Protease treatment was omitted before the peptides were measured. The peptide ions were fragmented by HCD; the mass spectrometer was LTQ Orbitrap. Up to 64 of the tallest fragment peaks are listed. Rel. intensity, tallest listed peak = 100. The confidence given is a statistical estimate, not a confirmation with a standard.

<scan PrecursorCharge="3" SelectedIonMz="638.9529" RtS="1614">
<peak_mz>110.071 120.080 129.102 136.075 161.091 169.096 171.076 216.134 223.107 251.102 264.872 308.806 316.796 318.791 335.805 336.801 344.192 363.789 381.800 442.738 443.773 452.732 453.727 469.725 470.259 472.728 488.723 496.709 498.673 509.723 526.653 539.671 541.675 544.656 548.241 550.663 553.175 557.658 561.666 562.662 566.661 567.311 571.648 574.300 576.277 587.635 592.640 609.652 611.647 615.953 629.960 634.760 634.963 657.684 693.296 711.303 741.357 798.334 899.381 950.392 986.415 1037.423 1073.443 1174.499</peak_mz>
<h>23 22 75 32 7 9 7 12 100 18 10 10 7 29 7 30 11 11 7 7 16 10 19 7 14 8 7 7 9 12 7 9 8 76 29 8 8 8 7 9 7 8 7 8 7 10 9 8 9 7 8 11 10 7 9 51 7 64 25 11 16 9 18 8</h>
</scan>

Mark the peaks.
ion	m/z
F immonium	120.080
Y immonium	136.075
a2	223.107
b2	251.102
int(SKQ)	344.192
y5	548.241
b5-18	576.277
y6-18	693.296
y6	711.303
b6	741.357
y7	798.334
y8	899.381
y9	986.415
y10	1073.443
y11	1174.499

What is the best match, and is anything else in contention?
{"SYSKQFTSSTSYNRGDS": "99%"}

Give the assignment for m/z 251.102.
That peak, m/z 251.102, is b2: the first 2 residues (SY), charge 1+.

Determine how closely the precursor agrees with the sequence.
Error -1.2 ppm vs. calculated m/z 638.9537.